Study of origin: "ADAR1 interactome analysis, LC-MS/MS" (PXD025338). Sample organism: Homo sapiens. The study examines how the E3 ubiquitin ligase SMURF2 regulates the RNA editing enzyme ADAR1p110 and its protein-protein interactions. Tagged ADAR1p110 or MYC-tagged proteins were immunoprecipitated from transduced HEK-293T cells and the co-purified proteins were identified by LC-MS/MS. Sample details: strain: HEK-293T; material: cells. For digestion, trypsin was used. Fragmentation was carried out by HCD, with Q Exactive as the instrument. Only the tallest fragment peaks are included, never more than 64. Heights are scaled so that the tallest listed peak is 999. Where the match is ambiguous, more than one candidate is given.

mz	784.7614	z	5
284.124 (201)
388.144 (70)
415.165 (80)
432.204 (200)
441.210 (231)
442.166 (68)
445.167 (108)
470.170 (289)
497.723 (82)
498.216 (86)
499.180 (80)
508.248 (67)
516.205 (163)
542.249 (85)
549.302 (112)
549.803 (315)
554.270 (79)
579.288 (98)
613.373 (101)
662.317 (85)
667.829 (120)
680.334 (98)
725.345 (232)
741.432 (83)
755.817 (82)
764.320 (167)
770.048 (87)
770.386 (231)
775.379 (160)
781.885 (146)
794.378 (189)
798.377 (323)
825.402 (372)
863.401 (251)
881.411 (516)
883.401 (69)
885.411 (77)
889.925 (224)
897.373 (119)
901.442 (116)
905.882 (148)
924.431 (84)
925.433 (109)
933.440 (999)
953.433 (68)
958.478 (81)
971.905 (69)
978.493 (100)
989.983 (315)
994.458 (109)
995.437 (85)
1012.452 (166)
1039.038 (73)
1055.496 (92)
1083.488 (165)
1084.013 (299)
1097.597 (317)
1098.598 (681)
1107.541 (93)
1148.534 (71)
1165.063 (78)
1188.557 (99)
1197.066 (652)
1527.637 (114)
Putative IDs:
* ALHGEATNSMASDNQPEGMISESLDNLESMM(ox)PNKVR - 0.45
* ALHGEATNSMASDNQPEGMISESLDNLESM(ox)MPNKVR - 0.45
The site of the modification is ambiguous.
Precursor neutral mass: 3918.771 Da
Ion assignments (first sequence): 933.440 -> y(16)++; 1197.066 -> y(21)++; 881.411 -> b(9); 825.402 -> y(14)++; 798.377 -> y(21)+++; 989.983 -> y(17)++; 1084.013 -> y(19)++; 863.401 -> b(9)-H2O; 725.345 -> y(12)++; 441.210 -> b(9)++; 889.925 -> y(15)++; 284.124 -> int. PEG; 432.204 -> b(9)-H2O++; 794.378 -> b(8); 764.320 -> b(15)++; 1012.452 -> b(10); 1083.488 -> b(11); 905.882 -> b(18)++; 781.885 -> y(13)++; 667.829 -> y(11)++; 897.373 -> b(18)-NH3++; 901.442 -> y(16)-CH4SO++; 1527.637 -> b(15); 445.167 -> int. SDNQ; 613.373 -> y(5); 978.493 -> y(8); 1188.557 -> y(21)-NH3++; 680.334 -> b(7); 579.288 -> b(6); 1107.541 -> y(9); 1055.496 -> y(18)++; 498.216 -> b(10)-NH3++; 542.249 -> b(11)++; 662.317 -> b(7)-H2O; 924.431 -> y(16)-H2O++; 497.723 -> b(10)-H2O++; 755.817 -> b(15)-NH3++; 415.165 -> int. PEGM; 554.270 -> y(9)++; 1165.063 -> y(21)-CH4SO++; 1148.534 -> y(20)++; 388.144 -> int. ASDN; 508.248 -> b(5)